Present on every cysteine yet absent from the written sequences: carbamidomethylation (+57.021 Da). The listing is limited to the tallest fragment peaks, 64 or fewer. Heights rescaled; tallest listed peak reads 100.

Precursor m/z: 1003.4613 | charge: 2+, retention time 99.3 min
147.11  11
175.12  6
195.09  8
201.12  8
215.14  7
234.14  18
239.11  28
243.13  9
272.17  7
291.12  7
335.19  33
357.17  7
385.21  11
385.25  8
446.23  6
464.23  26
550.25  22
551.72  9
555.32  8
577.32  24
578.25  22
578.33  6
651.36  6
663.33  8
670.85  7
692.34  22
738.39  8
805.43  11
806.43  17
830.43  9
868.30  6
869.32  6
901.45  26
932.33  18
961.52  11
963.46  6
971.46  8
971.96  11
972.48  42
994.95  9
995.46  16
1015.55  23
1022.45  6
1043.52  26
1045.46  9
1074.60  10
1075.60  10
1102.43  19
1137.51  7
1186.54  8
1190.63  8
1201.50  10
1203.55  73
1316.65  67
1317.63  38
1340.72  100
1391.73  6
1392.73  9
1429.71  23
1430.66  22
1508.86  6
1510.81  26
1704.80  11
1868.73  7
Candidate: HTNM[Oxidation]DAMDLGVLDIETSK
Confidence: 0.70
Competing matches: HTNMDAM[Oxidation]DLGVLDIETSK (0.25)
Protein: DUOX (MEDL_49121, A0A8S3TS27)
Precursor neutral mass: 2004.908 Da
Peaks accounted for (best match): 147.11 y_1; 234.14 y_2; 335.19 y_3; 464.23 y_4; 577.32 y_5; 692.34 y_6; 805.43 y_7; 961.52 y_9; 1074.60 y_10; 1391.73 y_13; 239.11 b_2; 932.33 b_8; 1102.43 b_10; 551.72 b_10^2; 1201.50 b_11; 446.23 y_4-H2O; 971.46 precursor-CH4SO^2; 994.95 precursor-NH3^2; 385.21 int(DLGV); 995.46 precursor-NH3^2+i; 1075.60 y_10+i; 1392.73 y_13+i

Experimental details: The sample is from Mytilus edulis. The peptides come from proteins digested with trypsin. The experiment used Q Exactive as its mass spectrometer.